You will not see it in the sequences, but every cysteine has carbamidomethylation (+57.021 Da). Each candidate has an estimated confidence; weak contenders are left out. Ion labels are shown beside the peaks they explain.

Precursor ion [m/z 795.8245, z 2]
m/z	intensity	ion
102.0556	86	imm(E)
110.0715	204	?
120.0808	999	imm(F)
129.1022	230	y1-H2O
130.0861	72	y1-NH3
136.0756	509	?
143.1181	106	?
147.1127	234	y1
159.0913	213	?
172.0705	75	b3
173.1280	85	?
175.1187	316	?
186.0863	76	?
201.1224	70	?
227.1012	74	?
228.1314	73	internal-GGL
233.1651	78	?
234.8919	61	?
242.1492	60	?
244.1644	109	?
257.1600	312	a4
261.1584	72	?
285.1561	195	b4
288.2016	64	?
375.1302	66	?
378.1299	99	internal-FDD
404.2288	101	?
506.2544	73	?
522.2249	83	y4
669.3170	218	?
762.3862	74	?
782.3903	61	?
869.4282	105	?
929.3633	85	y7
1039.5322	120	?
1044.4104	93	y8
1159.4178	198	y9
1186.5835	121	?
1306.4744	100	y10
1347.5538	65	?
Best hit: GGGLFDDMFEDMEK
Estimated probability: 99%
Modifications: none
Elemental formula: C68H99N15O25S2
Calculated monoisotopic mass: 1589.6378 Da
Precursor error: -2.1 ppm
Matched intensity: 49%
Cleavages seen: 7 of 13
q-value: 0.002
Protein: DnaJ homolog subfamily B member 9 (DNAJB9, Q9UBS3)
Observed mass: 1589.634 Da
Cleavage: one end was not made by the enzyme

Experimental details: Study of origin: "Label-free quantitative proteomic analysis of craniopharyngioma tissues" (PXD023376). The origin of the sample is Homo sapiens. Experimental condition: material: tumor tissue; clinical group: adamantinomatous craniopharyngioma. Digestion protease: trypsin. MS/MS on Q Exactive Plus, fragmentation by HCD.